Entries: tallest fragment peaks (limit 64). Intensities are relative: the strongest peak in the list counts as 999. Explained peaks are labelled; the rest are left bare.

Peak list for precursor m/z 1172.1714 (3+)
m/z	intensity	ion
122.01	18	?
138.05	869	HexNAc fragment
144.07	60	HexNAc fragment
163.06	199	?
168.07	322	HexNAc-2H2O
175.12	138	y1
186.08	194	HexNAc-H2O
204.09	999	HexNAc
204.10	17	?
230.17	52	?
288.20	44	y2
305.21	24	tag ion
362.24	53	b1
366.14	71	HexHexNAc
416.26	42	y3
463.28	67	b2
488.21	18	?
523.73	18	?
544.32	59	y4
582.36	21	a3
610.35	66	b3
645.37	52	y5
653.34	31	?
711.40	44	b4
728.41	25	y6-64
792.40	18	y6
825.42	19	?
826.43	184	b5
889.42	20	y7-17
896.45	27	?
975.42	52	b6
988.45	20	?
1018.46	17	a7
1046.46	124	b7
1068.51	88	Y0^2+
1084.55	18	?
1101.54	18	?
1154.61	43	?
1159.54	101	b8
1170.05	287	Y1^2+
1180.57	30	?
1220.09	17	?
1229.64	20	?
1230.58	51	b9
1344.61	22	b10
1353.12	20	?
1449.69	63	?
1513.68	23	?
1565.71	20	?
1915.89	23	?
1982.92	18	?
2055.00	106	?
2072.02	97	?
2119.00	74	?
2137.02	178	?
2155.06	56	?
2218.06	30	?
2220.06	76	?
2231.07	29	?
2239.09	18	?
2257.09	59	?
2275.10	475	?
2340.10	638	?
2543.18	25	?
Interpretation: [+304.2071]-GTFTDC[+45.9877]ALAN[+1378.4757]M[+15.9949]TQQIR - probable
Protein: Collagen alpha-2(VI) chain (Col6a2, Q02788)

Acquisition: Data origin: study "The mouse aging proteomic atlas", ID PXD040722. Organism of origin: Mus musculus. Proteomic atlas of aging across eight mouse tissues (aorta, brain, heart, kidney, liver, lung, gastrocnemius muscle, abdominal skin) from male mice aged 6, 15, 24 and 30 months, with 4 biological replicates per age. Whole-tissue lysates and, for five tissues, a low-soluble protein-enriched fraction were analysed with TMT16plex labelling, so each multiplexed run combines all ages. The digestion used trypsin. The mass spectrometer used for acquisition was Orbitrap Fusion Lumos.